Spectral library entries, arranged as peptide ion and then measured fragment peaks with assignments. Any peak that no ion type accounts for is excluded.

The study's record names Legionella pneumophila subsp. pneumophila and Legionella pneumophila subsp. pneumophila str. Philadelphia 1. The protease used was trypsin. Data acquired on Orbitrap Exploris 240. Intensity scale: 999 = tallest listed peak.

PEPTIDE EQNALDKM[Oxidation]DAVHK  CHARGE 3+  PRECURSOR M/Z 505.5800
129.1021  999 y1-H2O
130.0866  358 y1-NH3
147.1130  475 y1
240.0972  864 b2-H2O
258.1076  181 b2
266.1621  335 y2-H2O
284.1714  715 y2
299.1716  137 int. NAL
354.1410  729 b3-H2O
383.2380  162 y3
422.7196  278 y7 2+
425.1796  250 b4-H2O
448.2345  237 y8-CH4SO 2+
454.2750  192 y4
480.2338  476 y8 2+
536.7734  284 y9 2+
540.2915  231 y10-CH4SO 2+
569.3081  235 y5
572.2960  286 y10 2+
597.3204  211 y11-CH4SO 2+
620.8041  199 y11-NH3 2+
629.3170  115 y11 2+
716.3392  269 y6
780.4313  112 y7-CH4SO
844.4213  164 y7
895.4664  151 y8-CH4SO
959.4539  198 y8
Match probability: 99%

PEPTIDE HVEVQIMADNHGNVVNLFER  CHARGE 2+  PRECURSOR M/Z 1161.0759
175.1193  288 y1
209.1390  880 a2
237.1341  999 b2
348.1672  525 b3-H2O
357.1763  160 int. EVQ
366.1763  551 b3
451.2313  188 y3
465.2458  570 b4
593.3047  831 b5
706.3853  589 b6
777.4257  310 y6
837.4359  251 b7
928.9580  151 y16 2+
1023.4972  211 b9
1047.5555  475 y9
1152.5658  304 p-NH3 2+
1184.6212  314 y10
1298.6572  572 y11
1413.6833  279 y12
1484.7394  386 y13
1615.7634  546 y14
1616.7618  929 y14 isotope
1728.8734  188 y15
Match probability: 99%

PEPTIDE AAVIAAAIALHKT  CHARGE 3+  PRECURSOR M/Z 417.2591
143.0813  999 b2
143.1180  243 int. AV-CO
157.1335  435 int. IA-CO
171.1130  141 int. AV
185.1292  508 int. IA
185.1642  980 int. VI-CO
213.1595  424 int. VI
214.1185  253 int. AAA
242.1497  290 b3
248.1588  190 y2
251.1503  121 int. LH
256.1654  317 int. IAA
266.1606  425 int. HK
284.1979  180 int. AVI
322.1882  129 int. ALH
327.2016  259 int. IAAA
341.7171  105 y6 2+
355.2346  99 b4
377.2330  102 y7 2+
379.2461  126 int. LHK
385.2184  451 y3
412.7531  77 y8 2+
426.2708  88 b5
435.2726  73 int. IALH
448.2697  117 y9 2+
450.2814  178 int. ALHK
498.3038  160 y4
504.8157  84 y10 2+
551.3354  50 y5-H2O
569.3402  497 y5
682.4216  258 y6
753.4623  342 y7
824.4996  386 y8
895.5377  436 y9
Match probability: 99%

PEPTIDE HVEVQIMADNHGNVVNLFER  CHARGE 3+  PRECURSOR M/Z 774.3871
120.0807  205 imm F
175.1186  187 y1
209.1394  999 a2
237.1342  790 b2
348.1661  211 b3-H2O
357.1775  152 int. EVQ
366.1780  161 b3
465.2445  121 b4
592.8100  154 y10 2+
593.3070  196 b5
649.8322  141 y11 2+
678.3590  200 y5
706.3873  156 b6
723.3344  101 b13 2+
742.8673  97 y13 2+
768.7144  204 p-NH3 3+
777.4257  258 y6
808.3898  155 y14 2+
864.9254  124 y15 2+
876.4952  128 y7
920.4431  135 y16-NH3 2+
928.9527  128 y16 2+
978.4879  133 y17 2+
990.5361  198 y8
1023.4949  114 b9
1034.0145  115 y18-H2O 2+
1034.4998  225 y18-NH3 2+
1043.0161  397 y18 2+
1047.5576  692 y9
1092.5503  174 y19 2+
1137.5375  124 b10
1184.6093  147 y10
1298.6597  123 y11
1413.6794  128 y12
1484.7252  166 y13
1615.7634  156 y14
Match probability: 99%